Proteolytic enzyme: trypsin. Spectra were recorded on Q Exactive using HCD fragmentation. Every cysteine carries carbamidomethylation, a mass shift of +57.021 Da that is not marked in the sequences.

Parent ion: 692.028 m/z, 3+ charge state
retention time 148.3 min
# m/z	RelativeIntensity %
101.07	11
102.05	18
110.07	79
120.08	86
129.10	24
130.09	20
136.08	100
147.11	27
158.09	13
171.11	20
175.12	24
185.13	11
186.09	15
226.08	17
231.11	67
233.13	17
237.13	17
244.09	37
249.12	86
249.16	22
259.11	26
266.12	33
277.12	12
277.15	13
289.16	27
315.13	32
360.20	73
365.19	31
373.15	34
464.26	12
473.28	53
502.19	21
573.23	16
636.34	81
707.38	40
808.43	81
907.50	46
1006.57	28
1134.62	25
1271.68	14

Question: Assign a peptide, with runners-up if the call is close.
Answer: EFNEALVHQVVTAYLAGGR
Estimated confidence: 0.99
Could also be: -

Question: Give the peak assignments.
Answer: [(175.12, "y1"), (289.16, "y3"), (360.20, "y4"), (473.28, "y5"), (636.34, "y6"), (707.38, "y7"), (808.43, "y8"), (907.50, "y9"), (1006.57, "y10"), (1134.62, "y11"), (1271.68, "y12"), (158.09, "y1-NH3"), (259.11, "b2-H2O"), (373.15, "b3-H2O"), (502.19, "b4-H2O"), (573.23, "b5-H2O"), (102.05, "a1"), (249.12, "a2"), (185.13, "AL internal"), (226.08, "NE-H2O internal"), (237.13, "VH internal"), (244.09, "NE internal"), (266.12, "HQ internal"), (315.13, "NEA internal"), (365.19, "VHQ internal"), (464.26, "VHQV internal"), (101.07, "imm. Q"), (110.07, "imm. H"), (120.08, "imm. F"), (136.08, "imm. Y")]

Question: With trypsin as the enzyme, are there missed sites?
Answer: No missed sites.

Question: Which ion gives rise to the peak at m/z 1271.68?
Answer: It is y12 at m/z 1271.68: the last 12 residues (HQVVTAYLAGGR), charge 1+.